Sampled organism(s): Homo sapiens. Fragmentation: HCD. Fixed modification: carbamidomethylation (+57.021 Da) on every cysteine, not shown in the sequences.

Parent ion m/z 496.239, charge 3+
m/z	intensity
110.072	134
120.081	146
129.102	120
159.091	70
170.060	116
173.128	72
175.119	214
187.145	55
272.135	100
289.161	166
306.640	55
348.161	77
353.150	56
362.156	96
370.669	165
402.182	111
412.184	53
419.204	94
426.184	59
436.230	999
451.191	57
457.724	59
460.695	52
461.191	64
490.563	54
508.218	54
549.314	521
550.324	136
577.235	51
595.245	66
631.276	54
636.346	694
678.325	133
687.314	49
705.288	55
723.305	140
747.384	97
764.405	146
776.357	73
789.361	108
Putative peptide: PSEHGSQQSIFNR, high
Modifications: none; Theoretical neutral mass: 1485.6961 Da; Intensity explained: 73%; Bond coverage: 9 of 12; Source protein: Calpain-13 (CAPN13, Q6MZZ7); Residues: 496-508; Order taken from the database: P1-H4
Fragment annotation: y1 +R = 175.119; y2 +N = 289.161; y3 +F = 436.230; y4 +I = 549.314; y5 +S = 636.346; y6 +Q = 764.405; b4 = 451.191; b5 +G = 508.218; b6 +S = 595.245; b7 +Q = 723.305; b7^2 = 362.156; b8^2 +Q = 426.184; y2-NH3 = 272.135; y3-NH3 = 419.204; y6-NH3 = 747.384; b6-H2O = 577.235; b7-H2O = 705.288; b7-H2O^2 = 353.150; b9-H2O^2 = 460.695; b9-NH3^2 = 461.191; precursor-NH3^3 = 490.563; imm(H) = 110.072; imm(F) = 120.081